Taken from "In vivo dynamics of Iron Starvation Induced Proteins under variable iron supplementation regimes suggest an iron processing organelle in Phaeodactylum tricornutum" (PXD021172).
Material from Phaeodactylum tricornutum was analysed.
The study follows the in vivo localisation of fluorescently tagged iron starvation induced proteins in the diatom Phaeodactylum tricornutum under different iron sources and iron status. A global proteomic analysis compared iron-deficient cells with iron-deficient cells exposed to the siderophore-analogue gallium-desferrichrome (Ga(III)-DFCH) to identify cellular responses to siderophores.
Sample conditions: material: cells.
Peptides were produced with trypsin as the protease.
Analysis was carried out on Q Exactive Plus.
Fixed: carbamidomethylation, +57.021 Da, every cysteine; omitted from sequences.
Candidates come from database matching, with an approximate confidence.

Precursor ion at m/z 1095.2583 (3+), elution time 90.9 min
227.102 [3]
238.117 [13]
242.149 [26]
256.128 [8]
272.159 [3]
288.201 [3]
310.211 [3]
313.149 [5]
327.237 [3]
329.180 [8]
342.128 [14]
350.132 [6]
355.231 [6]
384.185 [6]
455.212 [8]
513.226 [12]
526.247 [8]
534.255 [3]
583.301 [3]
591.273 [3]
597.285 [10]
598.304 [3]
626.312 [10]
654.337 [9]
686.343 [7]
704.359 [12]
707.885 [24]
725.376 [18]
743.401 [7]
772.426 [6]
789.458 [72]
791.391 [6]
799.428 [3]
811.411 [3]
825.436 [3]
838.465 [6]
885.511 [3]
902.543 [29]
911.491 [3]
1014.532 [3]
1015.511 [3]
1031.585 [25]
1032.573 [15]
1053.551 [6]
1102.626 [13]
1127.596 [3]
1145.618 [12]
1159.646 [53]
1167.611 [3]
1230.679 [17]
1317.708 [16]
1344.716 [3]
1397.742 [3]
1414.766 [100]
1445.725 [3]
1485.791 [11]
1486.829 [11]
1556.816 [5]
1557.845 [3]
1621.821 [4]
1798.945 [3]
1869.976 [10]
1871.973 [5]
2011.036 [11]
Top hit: GLAISDFLSQLKPEDLAAPSAGAELPYQLLR (99%)
PTMs: none | Elemental formula: C149H239N37O46 | Precursor mass error: +0.9 ppm | Matched intensity: 83% | Protein's organism: Phaeodactylum tricornutum | Neutral mass: 3282.753 Da
Peak labels: 227.10 int PE | 238.12 int APS-H2O | 242.15 b3 | 256.13 int APS | 272.16 int AIS | 288.20 y2 | 313.15 int PSAG | 327.24 a4 | 329.18 int LSQ | 342.13 int PED | 350.13 int SDF | 355.23 b4 | 384.19 int PSAGA | 455.21 int PEDL | 513.23 int PSAGAE | 526.25 int PEDLA | 597.29 int PEDLAA | 686.34 b7-H2O | 704.36 b7 | 707.89 y13^2 | 743.40 y14^2 | 772.43 y6-NH3 | 789.46 y6 | 799.43 b8-H2O | 885.51 y7-NH3 | 902.54 y7 | 1014.53 b10-H2O | 1015.51 b10-NH3 | 1031.59 y8 | 1102.63 y9 | 1127.60 b11-H2O | 1145.62 b11 | 1159.65 y10 | 1230.68 y11 | 1317.71 y12 | 1397.74 y13-NH3 | 1414.77 y13 | 1485.79 y14 | 1556.82 y15 | 1798.95 b17 | 1869.98 b18 | 2011.04 y19